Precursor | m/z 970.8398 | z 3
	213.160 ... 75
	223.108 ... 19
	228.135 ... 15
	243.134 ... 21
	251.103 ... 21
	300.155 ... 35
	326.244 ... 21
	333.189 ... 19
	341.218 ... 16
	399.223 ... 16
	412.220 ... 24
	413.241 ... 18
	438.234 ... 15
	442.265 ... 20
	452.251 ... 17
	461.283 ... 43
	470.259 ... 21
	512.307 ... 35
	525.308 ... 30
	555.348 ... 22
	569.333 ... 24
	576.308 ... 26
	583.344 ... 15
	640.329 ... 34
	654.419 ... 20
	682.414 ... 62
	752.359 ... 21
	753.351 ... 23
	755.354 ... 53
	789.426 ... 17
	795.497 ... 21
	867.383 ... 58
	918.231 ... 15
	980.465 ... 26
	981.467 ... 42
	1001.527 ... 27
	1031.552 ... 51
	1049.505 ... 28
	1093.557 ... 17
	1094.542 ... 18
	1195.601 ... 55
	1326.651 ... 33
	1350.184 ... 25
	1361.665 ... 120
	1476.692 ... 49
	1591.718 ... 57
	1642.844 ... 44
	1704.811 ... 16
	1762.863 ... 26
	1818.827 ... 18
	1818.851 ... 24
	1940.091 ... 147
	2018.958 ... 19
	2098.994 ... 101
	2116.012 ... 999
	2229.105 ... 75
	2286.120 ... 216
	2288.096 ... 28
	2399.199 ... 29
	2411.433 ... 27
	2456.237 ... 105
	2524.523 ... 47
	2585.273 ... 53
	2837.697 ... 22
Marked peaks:
* 333.19 = y3 +TGR
* 461.28 = y4 +K
* 576.31 = y5 +D
* 789.43 = y7 +NV
* 1031.55 = y9 +IE
* 1361.67 = y13
* 1476.69 = y14 +D
* 1591.72 = y15 +D
* 1704.81 = y16 +I
* 1818.85 = y17 +N
* 2018.96 = y19 +SL
* 2116.01 = y20 +P
* 2229.11 = y21 +I
* 2286.12 = y22 +G
* 2399.20 = y23 +L
* 2456.24 = y24 +G
* 2585.27 = y25 +E
* 213.16 = b2 +IV
* 326.24 = b3 +L
* 512.31 = b5 +EG
* 682.41 = b7 +LG
* 795.50 = b8 +I
* 2098.99 = y20-NH3
* 1049.51 = y20-H2O++
* 654.42 = a7
* 228.14 = LN internal
* 243.13 = LE internal
* 300.16 = LEG internal
* 341.22 = LNI internal
* 399.22 = VLEG internal
* 412.22 = PSLN internal
* 413.24 = LEGL internal
* 640.33 = PSLNID internal
Ranked matches:
1. IVLEGLGIPSLNIDDGTGDIENVDKTGR | firm
Formula: C124H208N34O46 | Calculated mass: 2909.4982 Da | Mass error: -0.2 ppm | Cleavages seen: 18 of 27 | Residues whose order the peaks leave open: I1-V2, S10-L11, G16-D19, I20-E21, N22-V23, T26-R28

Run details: The analysed material came from Nematostella vectensis. For digestion, trypsin was used. The peptides were measured on Q Exactive. These are deconvoluted peaks, so an ion of higher charge, the precursor included, can appear at its 1+ m/z.